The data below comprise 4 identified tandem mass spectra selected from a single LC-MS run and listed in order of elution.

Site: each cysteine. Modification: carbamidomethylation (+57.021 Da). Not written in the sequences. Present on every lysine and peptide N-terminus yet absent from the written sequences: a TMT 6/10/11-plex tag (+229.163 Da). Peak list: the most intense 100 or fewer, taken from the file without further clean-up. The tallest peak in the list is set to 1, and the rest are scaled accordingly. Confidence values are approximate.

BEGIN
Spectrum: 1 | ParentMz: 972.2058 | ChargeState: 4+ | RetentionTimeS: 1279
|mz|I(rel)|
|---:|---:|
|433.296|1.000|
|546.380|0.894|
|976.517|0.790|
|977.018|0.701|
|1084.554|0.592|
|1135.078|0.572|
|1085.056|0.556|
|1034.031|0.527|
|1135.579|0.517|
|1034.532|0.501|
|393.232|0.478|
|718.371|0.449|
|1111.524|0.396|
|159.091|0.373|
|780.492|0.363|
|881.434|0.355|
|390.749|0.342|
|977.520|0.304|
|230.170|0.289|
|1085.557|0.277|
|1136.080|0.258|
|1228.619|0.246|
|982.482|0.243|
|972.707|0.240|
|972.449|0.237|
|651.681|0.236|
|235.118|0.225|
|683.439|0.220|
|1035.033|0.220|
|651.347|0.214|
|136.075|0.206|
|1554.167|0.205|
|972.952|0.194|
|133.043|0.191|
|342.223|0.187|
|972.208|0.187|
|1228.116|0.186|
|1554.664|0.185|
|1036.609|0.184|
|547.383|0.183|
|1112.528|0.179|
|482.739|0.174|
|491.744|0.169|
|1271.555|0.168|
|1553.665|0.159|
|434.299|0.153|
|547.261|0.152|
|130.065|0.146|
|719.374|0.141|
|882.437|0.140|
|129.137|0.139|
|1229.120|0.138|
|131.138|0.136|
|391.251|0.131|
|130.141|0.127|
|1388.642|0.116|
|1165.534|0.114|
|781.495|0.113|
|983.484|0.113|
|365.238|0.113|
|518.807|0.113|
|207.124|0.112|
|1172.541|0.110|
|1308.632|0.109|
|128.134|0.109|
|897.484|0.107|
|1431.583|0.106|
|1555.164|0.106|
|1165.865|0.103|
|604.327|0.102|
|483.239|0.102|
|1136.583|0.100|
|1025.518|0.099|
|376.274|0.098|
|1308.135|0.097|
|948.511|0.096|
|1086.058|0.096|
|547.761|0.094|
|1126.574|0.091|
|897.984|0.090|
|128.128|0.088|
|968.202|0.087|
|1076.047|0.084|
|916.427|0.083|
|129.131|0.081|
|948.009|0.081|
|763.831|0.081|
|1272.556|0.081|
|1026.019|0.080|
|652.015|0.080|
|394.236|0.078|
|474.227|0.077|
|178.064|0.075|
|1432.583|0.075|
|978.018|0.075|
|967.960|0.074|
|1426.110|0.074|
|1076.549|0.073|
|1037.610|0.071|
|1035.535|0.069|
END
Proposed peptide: YPGGNYTECCWTTN(deam)GTGQFRPGDAANPHIGK
Match confidence: 99%
Calculated mass: 3884.8041 Da
Precursor mass error: -2.6 ppm
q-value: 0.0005
Identified fragments: 128.128 is reporter ion, 128.134 is reporter ion, 129.131 is reporter ion, 129.137 is reporter ion, 130.141 is reporter ion, 131.138 is reporter ion, 133.043 is immonium C(cam), 136.075 is immonium Y, 159.091 is immonium W, 207.124 is int(PH-CO), 230.170 is cleaved tag, 235.118 is int(PH), 342.223 is y(4)^2+, 365.238 is a(1), 376.274 is y(1), 390.749 is y(5)^2+, 391.251 is y(5)^2+ isotope, 393.232 is b(1), 394.236 is b(1) isotope, 433.296 is y(2), 434.299 is y(2) isotope, 518.807 is y(8)^2+, 546.380 is y(3), 547.383 is y(3) isotope, 604.327 is b(4), 651.347 is y(17)^3+, 651.681 is y(17)^3+ isotope, 652.015 is y(17)^3+ 2nd isotope, 683.439 is y(4), 718.371 is b(5), 719.374 is b(5) isotope, 780.492 is y(5), 781.495 is y(5) isotope, 881.434 is b(6), 882.437 is b(6) isotope, 897.484 is y(15)^2+, 897.984 is y(15)^2+ isotope, 948.009 is y(16)^2+, 948.511 is y(16)^2+ isotope, 972.208 is precursor^4+, 976.517 is y(17)^2+, 977.018 is y(17)^2+ isotope, 977.520 is y(17)^2+ 2nd isotope, 978.018 is y(17)^2+ 3rd isotope, 982.482 is b(7), 983.484 is b(7) isotope, 1025.518 is y(18)-NH3^2+, 1026.019 is y(18)-NH3^2+ isotope, 1034.031 is y(18)^2+, 1034.532 is y(18)^2+ isotope, 1035.033 is y(18)^2+ 2nd isotope, 1035.535 is y(18)^2+ 3rd isotope, 1036.609 is y(8), 1037.610 is y(8) isotope, 1076.047 is y(19)-NH3^2+, 1076.549 is y(19)-NH3^2+ isotope, 1084.554 is y(19)^2+, 1085.056 is y(19)^2+ isotope, 1085.557 is y(19)^2+ 2nd isotope, 1086.058 is y(19)^2+ 3rd isotope, 1111.524 is b(8), 1112.528 is b(8) isotope, 1126.574 is y(20)-NH3^2+, 1135.078 is y(20)^2+, 1135.579 is y(20)^2+ isotope, 1136.080 is y(20)^2+ 2nd isotope, 1136.583 is y(20)^2+ 3rd isotope, 1228.116 is y(21)^2+, 1228.619 is y(21)^2+ isotope, 1229.120 is y(21)^2+ 2nd isotope, 1271.555 is b(9), 1272.556 is b(9) isotope, 1308.135 is y(22)^2+, 1308.632 is y(22)^2+ isotope, 1431.583 is b(10), 1432.583 is b(10) isotope, 1553.665 is b(26)^2+, 1554.167 is b(26)^2+ isotope, 1554.664 is b(26)^2+ 2nd isotope, 1555.164 is b(26)^2+ 3rd isotope

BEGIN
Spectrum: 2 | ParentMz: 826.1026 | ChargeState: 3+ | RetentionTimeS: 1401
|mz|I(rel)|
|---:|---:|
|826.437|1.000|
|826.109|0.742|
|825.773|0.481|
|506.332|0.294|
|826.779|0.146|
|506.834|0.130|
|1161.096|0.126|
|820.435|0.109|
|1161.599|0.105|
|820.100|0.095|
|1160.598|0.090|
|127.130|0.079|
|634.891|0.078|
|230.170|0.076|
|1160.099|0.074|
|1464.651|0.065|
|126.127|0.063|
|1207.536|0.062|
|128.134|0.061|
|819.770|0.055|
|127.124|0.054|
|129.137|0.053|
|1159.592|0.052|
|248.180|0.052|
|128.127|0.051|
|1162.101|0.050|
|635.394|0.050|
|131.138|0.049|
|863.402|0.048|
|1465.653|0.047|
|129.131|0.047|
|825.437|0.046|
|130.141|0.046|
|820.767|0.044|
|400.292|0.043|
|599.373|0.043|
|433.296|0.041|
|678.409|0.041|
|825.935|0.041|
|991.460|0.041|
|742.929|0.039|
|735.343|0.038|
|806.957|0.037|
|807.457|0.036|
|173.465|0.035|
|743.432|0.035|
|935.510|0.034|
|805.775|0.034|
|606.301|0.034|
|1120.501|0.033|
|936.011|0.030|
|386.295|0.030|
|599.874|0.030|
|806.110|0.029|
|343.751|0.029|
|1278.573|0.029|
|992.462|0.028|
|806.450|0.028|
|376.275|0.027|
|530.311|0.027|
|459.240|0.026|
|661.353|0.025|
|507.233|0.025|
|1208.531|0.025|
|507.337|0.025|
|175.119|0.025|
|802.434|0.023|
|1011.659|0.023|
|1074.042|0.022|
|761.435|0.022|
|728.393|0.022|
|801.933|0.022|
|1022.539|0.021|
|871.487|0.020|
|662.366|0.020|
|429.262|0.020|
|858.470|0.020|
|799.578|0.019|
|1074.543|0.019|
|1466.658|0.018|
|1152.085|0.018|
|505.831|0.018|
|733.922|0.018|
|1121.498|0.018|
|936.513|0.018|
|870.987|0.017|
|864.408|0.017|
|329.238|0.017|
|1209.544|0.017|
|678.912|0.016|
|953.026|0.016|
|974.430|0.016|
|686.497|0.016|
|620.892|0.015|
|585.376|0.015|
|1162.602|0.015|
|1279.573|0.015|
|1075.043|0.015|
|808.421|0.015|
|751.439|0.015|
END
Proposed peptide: VKLPDWASEQQEVTCAR selected as M+1
Match confidence: 99%
Calculated mass: 2474.2993 Da
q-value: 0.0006
Identified fragments: 126.127 is reporter ion, 127.124 is reporter ion, 127.130 is reporter ion, 128.127 is reporter ion, 128.134 is reporter ion, 129.131 is reporter ion, 129.137 is reporter ion, 130.141 is reporter ion, 131.138 is reporter ion, 175.119 is y(1), 230.170 is cleaved tag, 329.238 is b(1), 343.751 is b(2)^2+, 400.292 is b(3)^2+, 506.332 is b(5)^2+, 506.834 is b(5)^2+ isotope, 507.233 is y(4), 507.337 is b(5)^2+ 2nd isotope, 599.373 is b(6)^2+, 599.874 is b(6)^2+ isotope, 606.301 is y(5), 634.891 is b(7)^2+, 635.394 is b(7)^2+ isotope, 678.409 is b(8)^2+, 678.912 is b(8)^2+ isotope, 686.497 is b(2), 733.922 is b(9)-H2O^2+, 735.343 is y(6), 742.929 is b(9)^2+, 743.432 is b(9)^2+ isotope, 799.578 is b(3), 806.957 is b(10)^2+, 807.457 is b(10)^2+ isotope, 819.770 is precursor-H2O^3+, 820.100 is precursor-NH3^3+, 820.435 is precursor-NH3^3+ isotope, 820.767 is precursor-NH3^3+ 2nd isotope, 825.773 is precursor^3+, 826.109 is precursor^3+ isotope, 826.437 is precursor^3+ 2nd isotope, 863.402 is y(7), 864.408 is y(7) isotope, 870.987 is b(11)^2+, 871.487 is b(11)^2+ isotope, 935.510 is b(12)^2+, 936.011 is b(12)^2+ isotope, 936.513 is b(12)^2+ 2nd isotope, 974.430 is y(8)-NH3, 991.460 is y(8), 992.462 is y(8) isotope, 1011.659 is b(5), 1074.042 is y(16)^2+, 1074.543 is y(16)^2+ isotope, 1075.043 is y(16)^2+ 2nd isotope, 1120.501 is y(9), 1121.498 is y(9) isotope, 1207.536 is y(10), 1208.531 is y(10) isotope, 1209.544 is y(10) 2nd isotope, 1278.573 is y(11), 1279.573 is y(11) isotope, 1464.651 is y(12), 1465.653 is y(12) isotope, 1466.658 is y(12) 2nd isotope

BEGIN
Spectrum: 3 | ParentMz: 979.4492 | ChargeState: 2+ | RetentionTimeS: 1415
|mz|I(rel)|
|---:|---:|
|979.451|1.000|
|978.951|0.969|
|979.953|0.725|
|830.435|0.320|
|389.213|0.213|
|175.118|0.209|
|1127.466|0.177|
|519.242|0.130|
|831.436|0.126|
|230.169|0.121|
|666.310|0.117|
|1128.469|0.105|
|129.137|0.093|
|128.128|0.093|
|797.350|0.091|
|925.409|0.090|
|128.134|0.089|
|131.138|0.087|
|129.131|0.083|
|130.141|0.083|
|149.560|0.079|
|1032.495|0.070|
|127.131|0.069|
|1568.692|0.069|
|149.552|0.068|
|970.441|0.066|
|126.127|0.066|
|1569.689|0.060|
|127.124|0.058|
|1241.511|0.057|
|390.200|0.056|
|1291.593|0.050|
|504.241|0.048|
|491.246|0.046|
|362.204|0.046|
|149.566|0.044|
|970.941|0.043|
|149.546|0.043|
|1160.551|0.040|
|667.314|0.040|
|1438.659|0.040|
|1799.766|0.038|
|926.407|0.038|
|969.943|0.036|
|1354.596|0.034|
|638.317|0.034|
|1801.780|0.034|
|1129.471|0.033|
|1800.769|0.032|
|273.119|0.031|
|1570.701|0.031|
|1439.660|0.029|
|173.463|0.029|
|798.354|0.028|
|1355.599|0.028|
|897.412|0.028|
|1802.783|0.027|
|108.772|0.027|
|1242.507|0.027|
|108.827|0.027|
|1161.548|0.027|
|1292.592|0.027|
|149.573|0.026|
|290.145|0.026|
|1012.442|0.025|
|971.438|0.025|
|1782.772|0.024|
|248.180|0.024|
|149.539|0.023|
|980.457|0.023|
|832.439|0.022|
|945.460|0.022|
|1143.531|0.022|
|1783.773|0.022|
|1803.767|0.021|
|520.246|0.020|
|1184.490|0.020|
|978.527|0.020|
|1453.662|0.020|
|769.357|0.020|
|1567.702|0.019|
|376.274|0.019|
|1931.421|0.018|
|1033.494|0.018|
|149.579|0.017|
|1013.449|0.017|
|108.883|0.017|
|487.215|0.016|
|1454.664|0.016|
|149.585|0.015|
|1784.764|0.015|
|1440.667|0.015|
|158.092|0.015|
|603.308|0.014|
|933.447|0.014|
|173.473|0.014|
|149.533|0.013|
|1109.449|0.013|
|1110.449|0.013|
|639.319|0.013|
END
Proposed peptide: CEFMQSDGGLVDVDR selected as M+1
Match confidence: 99%
Calculated mass: 1955.8920 Da
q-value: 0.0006
Identified fragments: 126.127 is reporter ion, 127.124 is reporter ion, 127.131 is reporter ion, 128.128 is reporter ion, 128.134 is reporter ion, 129.131 is reporter ion, 129.137 is reporter ion, 130.141 is reporter ion, 131.138 is reporter ion, 158.092 is y(1)-NH3, 175.118 is y(1), 230.169 is cleaved tag, 273.119 is y(2)-NH3, 290.145 is y(2), 362.204 is a(1), 389.213 is y(3), 390.200 is b(1), 487.215 is y(4)-NH3, 491.246 is a(2), 504.241 is y(4), 519.242 is b(2), 520.246 is b(2) isotope, 603.308 is y(5), 638.317 is a(3), 639.319 is a(3) isotope, 666.310 is b(3), 667.314 is b(3) isotope, 769.357 is a(4), 797.350 is b(4), 798.354 is b(4) isotope, 830.435 is y(8), 831.436 is y(8) isotope, 832.439 is y(8) 2nd isotope, 897.412 is a(5), 925.409 is b(5), 926.407 is b(5) isotope, 945.460 is y(9), 969.943 is precursor-H2O^2+, 970.441 is precursor-NH3^2+, 970.941 is precursor-NH3^2+ isotope, 971.438 is precursor-NH3^2+ 2nd isotope, 978.951 is precursor^2+, 979.451 is precursor^2+ isotope, 979.953 is precursor^2+ 2nd isotope, 980.457 is precursor^2+ 3rd isotope, 1012.442 is b(6), 1013.449 is b(6) isotope, 1032.495 is y(10), 1033.494 is y(10) isotope, 1109.449 is b(7)-H2O, 1110.449 is b(7)-H2O isotope, 1127.466 is b(7), 1128.469 is b(7) isotope, 1129.471 is b(7) 2nd isotope, 1143.531 is y(11)-NH3, 1160.551 is y(11), 1161.548 is y(11) isotope, 1184.490 is b(8), 1241.511 is b(9), 1242.507 is b(9) isotope, 1291.593 is y(12), 1292.592 is y(12) isotope, 1354.596 is b(10), 1355.599 is b(10) isotope, 1438.659 is y(13), 1439.660 is y(13) isotope, 1440.667 is y(13) 2nd isotope, 1453.662 is b(11), 1454.664 is b(11) isotope, 1567.702 is y(14), 1568.692 is b(12), 1569.689 is b(12) isotope, 1570.701 is b(12) 2nd isotope, 1782.772 is b(14), 1783.773 is b(14) isotope, 1784.764 is b(14) 2nd isotope

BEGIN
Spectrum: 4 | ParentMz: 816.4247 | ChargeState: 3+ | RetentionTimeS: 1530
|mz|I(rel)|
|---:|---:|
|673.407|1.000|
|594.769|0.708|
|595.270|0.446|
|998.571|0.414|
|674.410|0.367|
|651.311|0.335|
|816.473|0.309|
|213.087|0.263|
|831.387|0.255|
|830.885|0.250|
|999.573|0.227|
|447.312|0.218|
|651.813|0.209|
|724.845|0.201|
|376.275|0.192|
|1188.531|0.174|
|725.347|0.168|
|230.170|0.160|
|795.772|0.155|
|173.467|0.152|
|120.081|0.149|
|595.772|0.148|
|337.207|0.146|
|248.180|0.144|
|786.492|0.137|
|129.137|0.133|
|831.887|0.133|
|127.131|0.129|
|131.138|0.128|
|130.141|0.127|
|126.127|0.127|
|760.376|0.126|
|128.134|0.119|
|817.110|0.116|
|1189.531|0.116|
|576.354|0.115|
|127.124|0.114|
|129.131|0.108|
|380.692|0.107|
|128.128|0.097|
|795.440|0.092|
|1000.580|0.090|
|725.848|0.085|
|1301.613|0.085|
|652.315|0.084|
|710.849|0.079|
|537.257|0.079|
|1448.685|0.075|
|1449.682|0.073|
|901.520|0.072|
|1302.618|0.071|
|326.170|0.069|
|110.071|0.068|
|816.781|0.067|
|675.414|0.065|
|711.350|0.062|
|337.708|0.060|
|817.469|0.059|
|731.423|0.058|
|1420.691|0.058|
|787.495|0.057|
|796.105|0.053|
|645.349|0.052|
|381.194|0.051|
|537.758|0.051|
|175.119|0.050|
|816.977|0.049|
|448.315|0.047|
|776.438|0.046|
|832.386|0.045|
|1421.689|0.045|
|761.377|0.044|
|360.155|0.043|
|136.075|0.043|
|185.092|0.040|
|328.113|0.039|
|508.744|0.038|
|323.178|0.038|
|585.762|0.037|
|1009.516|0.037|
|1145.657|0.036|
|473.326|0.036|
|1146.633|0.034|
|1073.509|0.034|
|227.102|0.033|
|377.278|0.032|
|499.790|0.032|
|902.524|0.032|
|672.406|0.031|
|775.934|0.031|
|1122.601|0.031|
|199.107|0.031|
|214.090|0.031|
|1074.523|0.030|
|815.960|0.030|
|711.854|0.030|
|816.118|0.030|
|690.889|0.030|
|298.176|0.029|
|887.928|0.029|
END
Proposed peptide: RGSDDTPDDLFPDIPEAK selected as M+1
Match confidence: 99%
Calculated mass: 2445.2429 Da
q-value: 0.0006
Identified fragments: 120.081 is immonium F, 126.127 is reporter ion, 127.124 is reporter ion, 127.131 is reporter ion, 128.128 is reporter ion, 128.134 is reporter ion, 129.131 is reporter ion, 129.137 is reporter ion, 130.141 is reporter ion, 131.138 is reporter ion, 185.092 is int(PD-CO), 199.107 is int(TP), 213.087 is int(PD), 214.090 is int(PD) isotope, 227.102 is int(PE), 230.170 is cleaved tag, 323.178 is b(4)^2+, 326.170 is int(PDI), 328.113 is int(PDD), 337.207 is y(4)^2+, 337.708 is y(4)^2+ isotope, 360.155 is int(FPD), 376.275 is y(1), 377.278 is y(1) isotope, 380.692 is b(5)^2+, 381.194 is b(5)^2+ isotope, 447.312 is y(2), 448.315 is y(2) isotope, 499.790 is y(7)^2+, 537.257 is b(8)^2+, 537.758 is b(8)^2+ isotope, 576.354 is y(3), 585.762 is b(9)-H2O^2+, 594.769 is b(9)^2+, 595.270 is b(9)^2+ isotope, 595.772 is b(9)^2+ 2nd isotope, 645.349 is b(4), 651.311 is b(10)^2+, 651.813 is b(10)^2+ isotope, 652.315 is b(10)^2+ 2nd isotope, 673.407 is y(4), 674.410 is y(4) isotope, 675.414 is y(4) 2nd isotope, 724.845 is b(11)^2+, 725.347 is b(11)^2+ isotope, 725.848 is b(11)^2+ 2nd isotope, 760.376 is b(5), 761.377 is b(5) isotope, 786.492 is y(5), 787.495 is y(5) isotope, 830.885 is b(13)^2+, 831.387 is b(13)^2+ isotope, 831.887 is b(13)^2+ 2nd isotope, 832.386 is b(13)^2+ 3rd isotope, 901.520 is y(6), 902.524 is y(6) isotope, 998.571 is y(7), 999.573 is y(7) isotope, 1000.580 is y(7) 2nd isotope, 1073.509 is b(8), 1188.531 is b(9), 1189.531 is b(9) isotope, 1301.613 is b(10), 1302.618 is b(10) isotope, 1420.691 is a(11), 1421.689 is a(11) isotope, 1448.685 is b(11), 1449.682 is b(11) isotope

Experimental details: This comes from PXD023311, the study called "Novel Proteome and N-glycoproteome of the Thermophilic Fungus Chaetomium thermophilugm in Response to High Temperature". The sample under study is from Thermochaetoides thermophila. Conditions of this sample: strain: CGMCC 3.17990; material: mycelium; medium: CCM medium; time: 3 days growth; temperature: 30, 50 and 55 °C mixed in one TMT set; fraction: 4. Enzyme used for proteolysis: trypsin. Run on Q Exactive Plus, fragmented with HCD.